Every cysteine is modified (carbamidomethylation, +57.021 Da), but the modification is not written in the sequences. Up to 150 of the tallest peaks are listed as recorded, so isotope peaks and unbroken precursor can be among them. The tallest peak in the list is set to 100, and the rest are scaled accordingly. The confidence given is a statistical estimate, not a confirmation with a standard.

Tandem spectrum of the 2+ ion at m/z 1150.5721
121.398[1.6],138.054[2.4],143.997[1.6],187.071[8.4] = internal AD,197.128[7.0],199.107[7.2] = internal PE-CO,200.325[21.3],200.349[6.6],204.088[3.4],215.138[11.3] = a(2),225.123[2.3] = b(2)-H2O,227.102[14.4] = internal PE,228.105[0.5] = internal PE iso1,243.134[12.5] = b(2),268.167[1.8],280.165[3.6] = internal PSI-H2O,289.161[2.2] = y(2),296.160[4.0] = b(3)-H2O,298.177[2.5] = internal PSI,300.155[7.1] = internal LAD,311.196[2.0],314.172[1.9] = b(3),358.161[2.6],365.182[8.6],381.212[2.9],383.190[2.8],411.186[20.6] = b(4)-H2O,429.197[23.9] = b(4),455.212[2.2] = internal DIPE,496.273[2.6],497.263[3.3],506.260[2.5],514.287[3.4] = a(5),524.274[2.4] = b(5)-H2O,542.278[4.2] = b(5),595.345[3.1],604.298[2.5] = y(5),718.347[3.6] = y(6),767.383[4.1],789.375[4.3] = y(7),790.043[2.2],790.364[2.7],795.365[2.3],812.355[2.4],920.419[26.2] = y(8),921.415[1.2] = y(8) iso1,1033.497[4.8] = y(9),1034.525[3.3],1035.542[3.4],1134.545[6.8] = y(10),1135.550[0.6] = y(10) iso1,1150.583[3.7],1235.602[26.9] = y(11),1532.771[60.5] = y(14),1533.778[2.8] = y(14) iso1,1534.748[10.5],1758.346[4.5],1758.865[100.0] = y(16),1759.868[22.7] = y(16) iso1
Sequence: ELADIPEPSITTIMANSEVNR, probability 0.99
Modified residues: none
Bonds covered: 13 of 20
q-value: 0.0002
Taxon: Apis mellifera
Precursor neutral mass: 2299.130 Da

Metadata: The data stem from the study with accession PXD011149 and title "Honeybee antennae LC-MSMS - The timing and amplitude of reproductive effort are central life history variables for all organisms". Species sampled: Apis mellifera. Proteins were digested with trypsin. Spectrometer: Q Exactive.